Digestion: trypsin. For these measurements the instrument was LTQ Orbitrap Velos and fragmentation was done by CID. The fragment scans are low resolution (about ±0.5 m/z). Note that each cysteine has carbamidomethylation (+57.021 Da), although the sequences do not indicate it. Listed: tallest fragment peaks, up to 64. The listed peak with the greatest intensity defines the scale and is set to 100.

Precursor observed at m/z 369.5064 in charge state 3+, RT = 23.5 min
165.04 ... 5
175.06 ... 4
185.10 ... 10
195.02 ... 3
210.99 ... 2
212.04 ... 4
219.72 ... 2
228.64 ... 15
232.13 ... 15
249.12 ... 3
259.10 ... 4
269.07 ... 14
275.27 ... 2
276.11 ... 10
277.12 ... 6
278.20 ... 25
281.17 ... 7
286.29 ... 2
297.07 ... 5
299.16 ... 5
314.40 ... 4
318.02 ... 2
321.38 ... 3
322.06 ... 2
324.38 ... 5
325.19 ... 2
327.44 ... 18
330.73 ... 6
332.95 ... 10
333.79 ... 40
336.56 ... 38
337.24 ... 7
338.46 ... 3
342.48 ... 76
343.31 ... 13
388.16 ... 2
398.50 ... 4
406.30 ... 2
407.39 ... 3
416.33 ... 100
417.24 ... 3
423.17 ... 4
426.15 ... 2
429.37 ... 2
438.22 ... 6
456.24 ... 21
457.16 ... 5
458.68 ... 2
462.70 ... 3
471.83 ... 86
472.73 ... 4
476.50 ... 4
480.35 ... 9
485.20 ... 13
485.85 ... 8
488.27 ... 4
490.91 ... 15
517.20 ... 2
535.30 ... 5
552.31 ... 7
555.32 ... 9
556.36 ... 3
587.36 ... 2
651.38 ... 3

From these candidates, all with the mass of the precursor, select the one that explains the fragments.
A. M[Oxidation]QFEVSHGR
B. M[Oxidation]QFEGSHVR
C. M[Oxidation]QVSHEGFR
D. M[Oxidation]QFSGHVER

Pick A, M[Oxidation]QFEVSHGR.

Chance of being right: 0.99
Ions assigned: 175.06 (y1), 232.13 (y2), 185.10 (y3²⁺), 456.24 (y4), 228.64 (y4²⁺), 555.32 (y5), 278.20 (y5²⁺), 342.48 (y6²⁺), 416.33 (y7²⁺), 480.35 (y8²⁺), 276.11 (b2), 423.17 (b3), 552.31 (b4), 651.38 (b5), 333.79 (y6-H2O²⁺), 259.10 (b2-NH3), 457.16 (y4 13C), 556.36 (y5 13C)